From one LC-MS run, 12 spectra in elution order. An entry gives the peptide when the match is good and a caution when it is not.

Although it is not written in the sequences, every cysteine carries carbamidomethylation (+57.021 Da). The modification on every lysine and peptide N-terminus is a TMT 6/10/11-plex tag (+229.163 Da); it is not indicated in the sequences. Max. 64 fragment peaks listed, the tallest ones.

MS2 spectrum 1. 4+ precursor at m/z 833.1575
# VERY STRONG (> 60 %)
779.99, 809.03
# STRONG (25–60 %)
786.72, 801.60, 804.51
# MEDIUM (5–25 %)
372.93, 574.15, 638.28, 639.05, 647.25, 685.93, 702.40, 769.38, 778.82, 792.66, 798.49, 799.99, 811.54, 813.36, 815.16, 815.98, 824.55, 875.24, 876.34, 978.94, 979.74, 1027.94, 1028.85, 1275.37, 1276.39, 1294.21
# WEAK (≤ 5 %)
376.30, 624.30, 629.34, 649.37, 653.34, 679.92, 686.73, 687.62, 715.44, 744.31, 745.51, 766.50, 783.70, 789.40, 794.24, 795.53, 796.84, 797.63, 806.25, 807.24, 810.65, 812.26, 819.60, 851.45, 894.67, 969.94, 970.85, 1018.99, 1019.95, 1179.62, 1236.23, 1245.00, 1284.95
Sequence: RGEGDAPFSEPGTTSTQRPSS(+79.97)PETATK 70%; alternatively RGEGDAPFSEPGTTSTQRPS(+79.97)SPETATK 15%; alternatively RGEGDAPFSEPGTTS(+79.97)TQRPSSPETATK 5%
Same sequence; the site is what is uncertain.
Peaks accounted for, assuming the first: y4+ = 649.37, y6+ +PE = 875.24, y17++ = 1027.94, b5+ = 744.31, b5++ = 372.93, b6+ +A = 815.16, b10+ = 1275.37, b10++ = 638.28, b14++ = 815.98, b22++ = 1276.39, y17-H3PO4++ = 978.94, parent-H3PO4++++ = 809.03, y6+ isotope = 876.34

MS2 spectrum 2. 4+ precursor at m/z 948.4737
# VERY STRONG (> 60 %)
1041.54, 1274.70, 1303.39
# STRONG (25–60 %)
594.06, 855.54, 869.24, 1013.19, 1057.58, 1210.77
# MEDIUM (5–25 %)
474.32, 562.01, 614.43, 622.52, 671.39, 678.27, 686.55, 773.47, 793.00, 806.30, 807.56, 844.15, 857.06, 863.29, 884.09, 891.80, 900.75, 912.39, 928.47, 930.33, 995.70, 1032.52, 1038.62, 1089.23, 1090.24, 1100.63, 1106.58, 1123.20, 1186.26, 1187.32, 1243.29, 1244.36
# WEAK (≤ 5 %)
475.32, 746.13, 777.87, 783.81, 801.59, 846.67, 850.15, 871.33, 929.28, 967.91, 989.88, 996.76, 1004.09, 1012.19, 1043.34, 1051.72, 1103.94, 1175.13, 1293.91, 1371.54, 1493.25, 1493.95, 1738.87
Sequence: GLP(+15.99)GTP(+15.99)GTDGP(+15.99)KGASGPAGPP(+15.99)GAQGPP(+15.99)GLQGM(+15.99)P(+15.99)GER 35%
Peaks accounted for: y4+ = 474.32, y6+ +GM(+15.99) = 678.27, y7+ +Q = 806.30, y10+ +P(+15.99)GL = 1089.23, y11+ +P = 1186.26, y11++ = 594.06, y12+ +G = 1243.29, y12++ = 622.52, y13+ +Q = 1371.54, y18++ = 884.09, y20++ +PA = 967.91, y24++ = 1103.94, b5+ = 671.39, b9+ = 1057.58, b12++ +GP(+15.99)K = 793.00, b14++ +GA = 857.06, b15++ +S = 900.75, b18++ +GPA = 1013.19, b19++ +G = 1041.54, b22++ +PP(+15.99)G = 1175.13, b23++ +A = 1210.77, b24++ +Q = 1274.70, b25++ +G = 1303.39, b29++ = 1493.25, b18-H2O++ = 1004.09, b19-H2O++ = 1032.52, y25+++ or y17++ = 855.54, y4+ isotope = 475.32, y11+ isotope = 1187.32, y12+ isotope = 1244.36

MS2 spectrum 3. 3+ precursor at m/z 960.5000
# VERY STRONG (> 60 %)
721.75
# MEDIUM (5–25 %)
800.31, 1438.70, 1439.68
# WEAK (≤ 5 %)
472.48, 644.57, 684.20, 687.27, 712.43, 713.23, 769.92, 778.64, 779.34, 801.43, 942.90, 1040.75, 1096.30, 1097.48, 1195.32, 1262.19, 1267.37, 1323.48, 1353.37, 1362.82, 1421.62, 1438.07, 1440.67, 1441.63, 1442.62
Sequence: QNSQLPAQVQN(+0.98)GPSQEELEIQRR 85%
Peaks accounted for: y12++ = 721.75, b4+ = 687.27, b5+ +L = 800.31, b11+ = 1438.70, y12-H2O++ = 712.43, b5+ isotope = 801.43, b11+ isotope = 1439.68

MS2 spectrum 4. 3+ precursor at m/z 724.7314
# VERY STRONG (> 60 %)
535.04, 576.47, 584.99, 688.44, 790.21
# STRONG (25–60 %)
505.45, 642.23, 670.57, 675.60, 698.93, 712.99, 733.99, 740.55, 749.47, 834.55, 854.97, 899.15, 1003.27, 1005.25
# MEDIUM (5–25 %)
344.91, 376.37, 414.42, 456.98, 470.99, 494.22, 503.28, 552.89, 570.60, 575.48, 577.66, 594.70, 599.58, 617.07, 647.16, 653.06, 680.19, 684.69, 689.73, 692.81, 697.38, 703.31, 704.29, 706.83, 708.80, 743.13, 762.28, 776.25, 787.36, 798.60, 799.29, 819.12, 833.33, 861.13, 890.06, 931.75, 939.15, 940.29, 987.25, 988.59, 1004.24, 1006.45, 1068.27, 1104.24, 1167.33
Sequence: AHLM(+15.99)EIQVN(+0.98)GGTVAEK 98%
Peaks accounted for: y1+ +K = 376.37, y3+ +AE = 576.47, y5+ +TV = 776.25, y6+ +G = 833.33, y8+ +N(+0.98)G = 1005.25, y8++ = 503.28, y9++ +V = 552.89, y10++ +Q = 617.07, b5++ = 414.42, b6+ +I = 940.29, b7+ +Q = 1068.27, b7++ = 535.04, b8+ +V = 1167.33, b9++ +N(+0.98) = 642.23, b10++ +G = 670.57, b11++ +G = 698.93, b12++ +T = 749.47, b14++ +VA = 834.55, b15++ +E = 899.15, y8-H2O++ = 494.22, b4-H2O+ = 680.19, b11-H2O++ = 689.73, b13++ or a5+ = 799.29, y3+ isotope = 577.66

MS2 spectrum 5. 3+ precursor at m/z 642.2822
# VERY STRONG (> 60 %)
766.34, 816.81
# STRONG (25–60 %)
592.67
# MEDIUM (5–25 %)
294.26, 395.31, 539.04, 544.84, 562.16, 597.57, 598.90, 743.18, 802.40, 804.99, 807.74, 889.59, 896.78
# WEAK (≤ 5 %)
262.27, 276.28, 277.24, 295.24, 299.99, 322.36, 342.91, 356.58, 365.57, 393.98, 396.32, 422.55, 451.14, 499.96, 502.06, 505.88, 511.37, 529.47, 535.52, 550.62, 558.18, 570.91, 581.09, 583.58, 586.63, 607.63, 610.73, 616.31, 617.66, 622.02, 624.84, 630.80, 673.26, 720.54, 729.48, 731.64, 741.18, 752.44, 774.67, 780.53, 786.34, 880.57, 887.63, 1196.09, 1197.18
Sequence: NANSLGGGFHCWTCD 99%
Peaks accounted for: y2+ +CD = 294.26, y3+ +T = 395.31, y10++ = 598.90, b4+ = 616.31, b5+ +L = 729.48, b10++ = 592.67, b11++ +C = 673.26, b12++ +W = 766.34, b13++ +T = 816.81, b14++ +C = 896.78, y2-H2O+ = 276.28, b3-H2O+ = 511.37, b13-H2O++ = 807.74, y3+ isotope = 396.32

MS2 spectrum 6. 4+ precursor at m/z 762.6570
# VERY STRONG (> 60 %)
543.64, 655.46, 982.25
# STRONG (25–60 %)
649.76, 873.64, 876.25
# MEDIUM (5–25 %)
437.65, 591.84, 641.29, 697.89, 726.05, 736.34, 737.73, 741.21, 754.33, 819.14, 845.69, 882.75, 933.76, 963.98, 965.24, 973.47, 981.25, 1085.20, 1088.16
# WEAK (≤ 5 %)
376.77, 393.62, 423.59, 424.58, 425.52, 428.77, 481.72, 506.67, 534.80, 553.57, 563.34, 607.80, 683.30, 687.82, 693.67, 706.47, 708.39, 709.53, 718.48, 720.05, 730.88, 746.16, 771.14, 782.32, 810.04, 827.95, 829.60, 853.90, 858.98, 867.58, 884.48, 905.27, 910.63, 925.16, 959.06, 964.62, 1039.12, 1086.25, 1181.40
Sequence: YLTEHPDPN(+0.98)NENIVGYNNKK 70%; alternatively YLTEHPDPNN(+0.98)ENIVGYNNKK 20%
Same sequence; the site is what is uncertain.
Peaks accounted for, assuming the first: y7++ = 641.29, y10++ +ENI = 819.14, y11++ +N = 876.25, y13++ +PN(+0.98) = 982.25, y13+++ = 655.46, y15++ +PD = 1088.16, y15+++ = 726.05, b4+ = 736.34, b5+ +H = 873.64, b5++ = 437.65, b7++ +PD = 543.64, b9++ +PN(+0.98) = 649.76, b10++ +N = 706.47, b12++ +EN = 827.95, b13++ +I = 884.48, b8++ or y6++ = 591.84, y12++ or b14++ = 933.76, y13-NH3++ or y13-H2O++ = 973.47

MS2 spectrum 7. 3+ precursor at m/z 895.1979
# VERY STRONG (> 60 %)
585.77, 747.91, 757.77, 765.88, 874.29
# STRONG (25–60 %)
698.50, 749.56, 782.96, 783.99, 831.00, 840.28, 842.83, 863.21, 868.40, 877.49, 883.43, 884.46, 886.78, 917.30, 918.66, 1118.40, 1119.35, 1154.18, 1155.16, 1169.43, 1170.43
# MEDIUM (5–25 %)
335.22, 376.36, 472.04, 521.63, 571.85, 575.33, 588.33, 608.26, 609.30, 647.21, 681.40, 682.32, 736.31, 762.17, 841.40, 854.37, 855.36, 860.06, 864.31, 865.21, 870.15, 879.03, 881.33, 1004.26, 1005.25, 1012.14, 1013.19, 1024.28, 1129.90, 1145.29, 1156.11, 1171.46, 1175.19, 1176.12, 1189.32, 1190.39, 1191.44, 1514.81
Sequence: KLLEVQPQVANSPSSAAQK selected as M+1 98%
Peaks accounted for: y3+ +AQK = 575.33, y7+ = 917.30, y8+ +S = 1004.26, y9+ +N = 1118.40, y10+ +A = 1189.32, y13++ +PQV = 757.77, b4++ = 472.04, b6+ +VQ = 1169.43, b9++ +PQV = 747.91, b10++ +A = 782.96, b11++ +N = 840.28, b12++ +S = 883.43, b18++ = 1154.18, b11-H2O++ = 831.00, y8+ isotope = 1005.25, y9+ isotope = 1119.35

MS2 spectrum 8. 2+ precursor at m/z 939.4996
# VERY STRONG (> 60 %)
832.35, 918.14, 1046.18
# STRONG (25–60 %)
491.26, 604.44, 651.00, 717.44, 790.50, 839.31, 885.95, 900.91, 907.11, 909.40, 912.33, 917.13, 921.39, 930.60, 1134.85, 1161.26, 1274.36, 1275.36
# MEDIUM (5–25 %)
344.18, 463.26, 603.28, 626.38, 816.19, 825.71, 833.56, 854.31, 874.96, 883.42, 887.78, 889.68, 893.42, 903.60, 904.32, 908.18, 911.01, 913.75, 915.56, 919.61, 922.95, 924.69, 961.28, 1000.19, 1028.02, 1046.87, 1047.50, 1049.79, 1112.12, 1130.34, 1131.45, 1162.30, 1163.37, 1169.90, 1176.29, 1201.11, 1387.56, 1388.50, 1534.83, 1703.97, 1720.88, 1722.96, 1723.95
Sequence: NFILDQ(+0.98)TNVSAAAQR 90%; alternatively NFILDQTN(+0.98)VSAAAQR 5%
Same sequence; the site is what is uncertain.
Peaks accounted for, assuming the first: y6+ = 603.28, y8+ +NV = 816.19, y9+ +T = 917.13, y10+ +Q(+0.98) = 1046.18, y11+ +D = 1161.26, y12+ +L = 1274.36, y13+ +I = 1387.56, b1+ +N = 344.18, b2+ +F = 491.26, b4+ +IL = 717.44, b5+ +D = 832.35, b6+ +Q(+0.98) = 961.28, b8+ +TN = 1176.29, parent-H2O++ = 930.60, y11+ isotope = 1162.30, y13+ isotope = 1388.50

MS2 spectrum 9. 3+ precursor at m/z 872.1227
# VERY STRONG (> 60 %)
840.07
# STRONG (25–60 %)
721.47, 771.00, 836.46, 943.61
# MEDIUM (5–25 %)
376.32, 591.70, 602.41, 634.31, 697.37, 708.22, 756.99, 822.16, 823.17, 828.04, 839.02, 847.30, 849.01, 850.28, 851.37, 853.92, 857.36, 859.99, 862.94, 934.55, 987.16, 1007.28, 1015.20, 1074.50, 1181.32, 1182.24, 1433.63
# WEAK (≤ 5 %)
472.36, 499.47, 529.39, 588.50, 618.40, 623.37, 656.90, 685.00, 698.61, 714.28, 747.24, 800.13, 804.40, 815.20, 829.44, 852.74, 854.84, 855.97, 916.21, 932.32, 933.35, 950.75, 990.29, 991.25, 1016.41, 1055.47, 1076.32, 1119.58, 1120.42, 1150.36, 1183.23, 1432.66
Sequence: AHYEEQPVEEVMPVLEEK 99%
Peaks accounted for: y1+ +K = 376.32, y3+ +EE = 634.31, y6+ +PVL = 943.61, y7+ +M = 1074.50, b9++ = 656.90, b10++ +E = 721.47, b11++ +V = 771.00, b12++ +M = 836.46, b16++ = 1055.47, y5-NH3+ = 829.44, y10-NH3++ = 708.22

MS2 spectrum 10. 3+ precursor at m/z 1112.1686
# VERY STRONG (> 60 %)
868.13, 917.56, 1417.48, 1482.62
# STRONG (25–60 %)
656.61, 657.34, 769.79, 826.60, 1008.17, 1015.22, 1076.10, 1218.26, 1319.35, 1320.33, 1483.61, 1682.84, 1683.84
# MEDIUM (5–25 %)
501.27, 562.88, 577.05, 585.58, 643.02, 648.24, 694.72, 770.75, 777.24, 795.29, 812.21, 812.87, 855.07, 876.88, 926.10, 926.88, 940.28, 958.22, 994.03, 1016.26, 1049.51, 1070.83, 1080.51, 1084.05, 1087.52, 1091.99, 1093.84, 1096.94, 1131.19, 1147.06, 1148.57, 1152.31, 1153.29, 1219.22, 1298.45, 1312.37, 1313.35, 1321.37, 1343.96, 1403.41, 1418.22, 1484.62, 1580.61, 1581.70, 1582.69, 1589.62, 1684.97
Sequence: DYSVTYGHCPEITVYTSCCYFPSAAR selected as M+1 99%
Peaks accounted for: y5+ = 501.27, y6+ +F = 648.24, y9+ +CCY = 1131.19, y10+ +S = 1218.26, y11+ +T = 1319.35, y12+ +Y = 1482.62, y13+ +V = 1581.70, b5+ = 795.29, b6+ +Y = 958.22, b7+ +G = 1015.22, b8+ +H = 1152.31, b9+ +C = 1312.37, b9++ = 656.61, b11++ +PE = 769.79, b12++ +I = 826.60, b13++ +T = 876.88, b15++ +VY = 1008.17, b20++ = 1343.96, b21++ +F = 1417.48, b5-H2O+ = 777.24, b6-H2O+ = 940.28, b14-H2O++ = 917.56, b16-H2O++ = 1049.51, b3-H2O+ or b8++ = 577.05, b7+ isotope = 1016.26, b8+ isotope = 1153.29, y10+ isotope = 1219.22, b9+ isotope = 1313.35, y11+ isotope = 1320.33, y12+ isotope = 1483.61, y13+ isotope = 1582.69

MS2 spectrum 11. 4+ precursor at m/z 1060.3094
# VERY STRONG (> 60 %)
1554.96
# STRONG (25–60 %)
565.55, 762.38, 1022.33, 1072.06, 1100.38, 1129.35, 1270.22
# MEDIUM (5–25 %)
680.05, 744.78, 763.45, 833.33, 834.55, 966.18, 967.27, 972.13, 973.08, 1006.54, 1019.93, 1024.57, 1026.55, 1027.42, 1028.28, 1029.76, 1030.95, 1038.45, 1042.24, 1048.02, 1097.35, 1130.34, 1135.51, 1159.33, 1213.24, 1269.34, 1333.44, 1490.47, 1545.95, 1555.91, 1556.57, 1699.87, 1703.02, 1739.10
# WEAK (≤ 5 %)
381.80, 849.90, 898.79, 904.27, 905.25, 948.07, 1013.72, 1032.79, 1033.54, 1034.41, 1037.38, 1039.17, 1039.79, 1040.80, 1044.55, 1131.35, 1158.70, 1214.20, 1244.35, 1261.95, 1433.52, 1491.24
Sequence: EKQQ(+0.98)DATVEPETEVVGPELPDDLEPQAAPTSTK selected as M+1 30%; alternatively EKQ(+0.98)QDATVEPETEVVGPELPDDLEPQAAPTSTK selected as M+1 30%; alternatively EKQQDATVEPETEVVGPELPDDLEPQAAPTSTK selected as M+2 25%
Either deamidation, or the instrument picked a heavier isotope.
Peaks accounted for, assuming the first: y5+ = 762.38, y6+ +A = 833.33, y7+ +A = 904.27, y9+ +PQ = 1129.35, y9++ = 565.55, y14++ = 849.90, y17++ +PEL = 1019.93, y18++ +G = 1048.02, y19++ +V = 1097.35, y22++ +TEV = 1261.95, b6+ = 1159.33, b8++ +TV = 680.05, b9++ +E = 744.78, b13++ = 973.08, b14++ +V = 1022.33, b15++ +V = 1072.06, b16++ +G = 1100.38, b19++ +PEL = 1270.22, b22++ +PDD = 1433.52, b24++ +LE = 1554.96, b27++ +PQA = 1703.02, y5+ isotope = 763.45, y9+ isotope = 1130.34

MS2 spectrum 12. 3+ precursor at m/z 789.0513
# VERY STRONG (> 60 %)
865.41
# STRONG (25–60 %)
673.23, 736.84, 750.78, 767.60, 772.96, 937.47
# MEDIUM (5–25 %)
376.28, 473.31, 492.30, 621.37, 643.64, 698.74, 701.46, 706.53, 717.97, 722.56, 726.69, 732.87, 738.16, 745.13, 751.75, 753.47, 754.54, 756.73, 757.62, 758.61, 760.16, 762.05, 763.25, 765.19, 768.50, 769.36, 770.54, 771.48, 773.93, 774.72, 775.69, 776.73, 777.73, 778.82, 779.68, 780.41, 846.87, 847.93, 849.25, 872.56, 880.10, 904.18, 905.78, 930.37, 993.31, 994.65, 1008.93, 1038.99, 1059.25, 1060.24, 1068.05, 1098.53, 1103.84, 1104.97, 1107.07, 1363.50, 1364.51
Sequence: FN(+0.98)NWGGSLSLGHPFGATGCR 95%
Peaks accounted for: y6+ = 621.37, y8+ +PF = 865.41, b2+ +FN(+0.98) = 492.30, b5+ +NWG = 849.25, b7+ +GS = 993.31, b12++ = 750.78

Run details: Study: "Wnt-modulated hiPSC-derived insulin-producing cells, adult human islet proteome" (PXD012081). The sample was taken from Homo sapiens. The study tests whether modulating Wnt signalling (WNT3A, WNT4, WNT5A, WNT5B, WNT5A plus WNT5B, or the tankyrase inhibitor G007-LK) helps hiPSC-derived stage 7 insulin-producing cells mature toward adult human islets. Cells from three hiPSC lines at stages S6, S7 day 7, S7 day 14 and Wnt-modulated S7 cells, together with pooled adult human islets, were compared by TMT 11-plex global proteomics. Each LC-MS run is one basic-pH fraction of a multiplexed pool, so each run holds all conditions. The sample: run type: fraction series; material: hiPSC-derived pancreatic endocrine cells and adult pancreatic islets (mixed in TMT pool); extract: basic pH reversed-phase peptide fraction. Digest: trypsin. For these measurements the instrument was Orbitrap Fusion and fragmentation was done by CID. Expect fragment mass errors of up to 0.5 m/z.